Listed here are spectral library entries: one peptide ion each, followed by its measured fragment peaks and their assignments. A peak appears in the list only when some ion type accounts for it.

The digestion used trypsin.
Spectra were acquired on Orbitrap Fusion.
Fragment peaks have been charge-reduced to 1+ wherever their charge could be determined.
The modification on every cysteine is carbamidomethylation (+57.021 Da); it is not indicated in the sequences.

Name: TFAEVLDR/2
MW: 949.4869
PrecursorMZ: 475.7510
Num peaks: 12
102.055 11 immonium E
120.081 40 immonium F
158.093 5 y1-NH3
175.120 29 y1
221.129 100 a2
249.123 22 b2
300.156 6 int. AEV
320.159 3 b3
403.232 3 y3
502.299 15 y4
631.344 13 y5
702.378 68 y6
Estimated probability: 99%